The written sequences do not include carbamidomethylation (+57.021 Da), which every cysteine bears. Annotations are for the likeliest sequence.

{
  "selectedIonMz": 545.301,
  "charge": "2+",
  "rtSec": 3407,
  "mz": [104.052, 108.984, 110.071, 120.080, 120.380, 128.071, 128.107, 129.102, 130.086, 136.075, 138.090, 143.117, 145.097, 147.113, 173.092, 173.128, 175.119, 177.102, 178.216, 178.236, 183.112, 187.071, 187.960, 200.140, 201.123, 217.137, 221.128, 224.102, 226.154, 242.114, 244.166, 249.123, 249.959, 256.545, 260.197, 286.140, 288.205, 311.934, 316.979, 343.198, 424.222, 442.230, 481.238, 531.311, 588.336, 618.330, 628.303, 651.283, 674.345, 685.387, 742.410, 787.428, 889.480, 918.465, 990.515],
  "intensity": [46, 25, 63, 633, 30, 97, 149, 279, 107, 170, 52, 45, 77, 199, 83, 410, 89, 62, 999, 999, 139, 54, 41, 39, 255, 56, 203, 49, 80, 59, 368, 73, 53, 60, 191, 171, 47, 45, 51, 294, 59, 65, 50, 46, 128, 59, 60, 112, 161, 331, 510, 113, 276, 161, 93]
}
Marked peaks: 120.08 -> F immonium, 129.10 -> y1-H2O, 130.09 -> y1-NH3, 147.11 -> y1, 173.13 -> a2, 183.11 -> b2-H2O, 201.12 -> b2, 221.13 -> internal-TF-CO, 224.10 -> internal-PGS-H2O, 226.15 -> y2-H2O, 242.11 -> internal-PGS, 244.17 -> y2, 249.12 -> internal-TF, 343.20 -> y7++, 442.23 -> internal-PGSSL, 531.31 -> y5, 588.34 -> y6, 628.30 -> b7-H2O, 685.39 -> y7, 742.41 -> y8, 889.48 -> y9, 990.52 -> y10
Assignment: VTFGPGSSLPK - 99%
Modifications: none; Elemental formula: C50H80N12O15; Calculated monoisotopic mass: 1088.5866 Da; Share of listed intensity explained: 51%; Cleavages seen: 8 of 10; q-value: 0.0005; Precursor neutral mass: 1088.587 Da

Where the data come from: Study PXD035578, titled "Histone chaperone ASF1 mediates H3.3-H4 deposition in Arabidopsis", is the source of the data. Organism of origin: Arabidopsis thaliana. The sample: strain: Col-0; method: IP-MS, 140 min gradient, Orbitrap. Protease for the digest: trypsin. The peptide ions were fragmented by HCD.